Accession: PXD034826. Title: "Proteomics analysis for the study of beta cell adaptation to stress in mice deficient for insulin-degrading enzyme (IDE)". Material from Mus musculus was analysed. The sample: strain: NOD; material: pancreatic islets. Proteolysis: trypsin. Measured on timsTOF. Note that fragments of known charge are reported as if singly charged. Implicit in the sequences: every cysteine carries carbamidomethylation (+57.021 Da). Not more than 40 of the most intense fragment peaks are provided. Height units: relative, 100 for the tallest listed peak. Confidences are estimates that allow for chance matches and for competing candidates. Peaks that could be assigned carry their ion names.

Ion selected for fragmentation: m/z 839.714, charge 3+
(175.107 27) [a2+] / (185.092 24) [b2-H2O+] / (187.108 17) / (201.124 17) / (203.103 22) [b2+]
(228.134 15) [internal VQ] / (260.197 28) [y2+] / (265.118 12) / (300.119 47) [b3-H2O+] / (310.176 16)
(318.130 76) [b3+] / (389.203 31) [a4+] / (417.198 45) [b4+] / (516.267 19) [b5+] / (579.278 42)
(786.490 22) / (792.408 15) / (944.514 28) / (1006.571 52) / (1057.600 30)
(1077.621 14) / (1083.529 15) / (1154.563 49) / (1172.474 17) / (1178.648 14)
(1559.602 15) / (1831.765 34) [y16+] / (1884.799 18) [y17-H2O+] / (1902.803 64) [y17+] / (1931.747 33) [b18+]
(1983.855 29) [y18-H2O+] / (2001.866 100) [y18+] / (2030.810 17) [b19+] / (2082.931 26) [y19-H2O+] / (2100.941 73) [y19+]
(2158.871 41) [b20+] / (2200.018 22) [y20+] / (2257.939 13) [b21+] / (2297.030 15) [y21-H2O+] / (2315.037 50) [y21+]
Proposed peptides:
* TTDVVVAGEFDQGSDEENVQVLK with a calcium ion in place of two protons (+37.947 Da) (unlocalised) (90%)
From protein: Chymotrypsinogen B (Ctrb1, Q9CR35)